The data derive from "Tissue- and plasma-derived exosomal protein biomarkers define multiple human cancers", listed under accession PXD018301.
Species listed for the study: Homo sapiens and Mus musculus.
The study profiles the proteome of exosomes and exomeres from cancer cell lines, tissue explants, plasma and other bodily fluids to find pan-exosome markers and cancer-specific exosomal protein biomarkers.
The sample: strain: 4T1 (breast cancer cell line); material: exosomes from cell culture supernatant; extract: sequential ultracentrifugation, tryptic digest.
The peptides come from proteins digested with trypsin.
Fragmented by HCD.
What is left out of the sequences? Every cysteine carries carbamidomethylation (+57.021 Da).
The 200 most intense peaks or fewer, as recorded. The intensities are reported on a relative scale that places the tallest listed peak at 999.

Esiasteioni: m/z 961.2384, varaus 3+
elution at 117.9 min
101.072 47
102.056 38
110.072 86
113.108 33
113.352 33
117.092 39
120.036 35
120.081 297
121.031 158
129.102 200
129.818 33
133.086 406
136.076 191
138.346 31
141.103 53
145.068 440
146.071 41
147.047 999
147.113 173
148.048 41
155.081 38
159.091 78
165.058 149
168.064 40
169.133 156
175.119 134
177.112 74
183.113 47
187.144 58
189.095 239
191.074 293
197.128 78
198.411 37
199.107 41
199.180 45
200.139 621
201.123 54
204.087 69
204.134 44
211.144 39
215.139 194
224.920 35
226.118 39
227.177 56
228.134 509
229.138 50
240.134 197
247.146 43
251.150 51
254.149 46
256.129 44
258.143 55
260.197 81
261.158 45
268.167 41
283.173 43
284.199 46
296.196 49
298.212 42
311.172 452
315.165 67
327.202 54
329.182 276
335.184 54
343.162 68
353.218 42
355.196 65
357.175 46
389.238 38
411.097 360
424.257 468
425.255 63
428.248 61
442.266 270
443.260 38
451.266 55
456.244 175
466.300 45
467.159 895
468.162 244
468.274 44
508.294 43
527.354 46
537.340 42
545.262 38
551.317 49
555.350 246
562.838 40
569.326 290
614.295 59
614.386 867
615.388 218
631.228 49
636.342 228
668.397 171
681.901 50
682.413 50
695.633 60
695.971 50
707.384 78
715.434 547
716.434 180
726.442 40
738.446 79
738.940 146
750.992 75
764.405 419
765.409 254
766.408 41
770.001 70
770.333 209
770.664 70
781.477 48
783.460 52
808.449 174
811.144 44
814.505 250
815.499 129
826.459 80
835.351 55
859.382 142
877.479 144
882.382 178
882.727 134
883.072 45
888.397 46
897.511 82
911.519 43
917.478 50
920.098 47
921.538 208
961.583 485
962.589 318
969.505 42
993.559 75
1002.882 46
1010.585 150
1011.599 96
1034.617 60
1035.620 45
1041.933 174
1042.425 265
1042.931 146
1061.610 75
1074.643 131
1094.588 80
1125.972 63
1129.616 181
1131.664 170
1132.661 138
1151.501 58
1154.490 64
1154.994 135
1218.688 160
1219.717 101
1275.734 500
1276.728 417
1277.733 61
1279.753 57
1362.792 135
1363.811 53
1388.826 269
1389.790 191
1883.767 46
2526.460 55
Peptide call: NITLLN[Deamidated]GVAIIVGTIIGSGIFVTPTGVLK
Conf.: 0.95
Competing matches: none in contention
Chemical formula: C134H229N31O38; Error: -0.2 ppm; Bonds covered: 18 of 28; Residues whose order the peaks leave open: N1-I2, N6-V8, I11-G13, T14-I15, I20-F21, P24-V27
Fragment annotation:
* 147.113 = y1
* 260.197 = y2
* 614.386 = y6
* 715.434 = y7
* 814.505 = y8
* 1074.643 = y10
* 1131.664 = y11
* 1218.688 = y12
* 1275.734 = y13
* 1388.826 = y14
* 228.134 = b2
* 329.182 = b3
* 442.266 = b4
* 555.350 = b5
* 826.459 = b8
* 897.511 = b9
* 1010.585 = b10
* 1279.753 = b13
* 129.102 = y1-H2O
* 311.172 = b3-H2O
* 424.257 = b4-H2O
* 537.340 = b5-H2O
* 808.449 = b8-H2O
* 993.559 = b10-NH3
* 1362.792 = b14-H2O
* 200.139 = a2
* 527.354 = a5
* 240.134 = internal VGT-H2O
* 256.129 = internal PTG
* 258.143 = internal VGT
* 284.199 = internal VAI
* 298.212 = internal AII
* 315.165 = internal IGSG
* 343.162 = internal N[Deamidated]GVA
* 355.196 = internal PTGV
* 357.175 = internal TPTG
* 120.081 = imm(F)
* 229.138 = b2 M+1
* 615.388 = y6 M+1
* 716.434 = y7 M+1
* 1132.661 = y11 M+1
* 1276.728 = y13 M+1
* 1277.733 = y13 M+2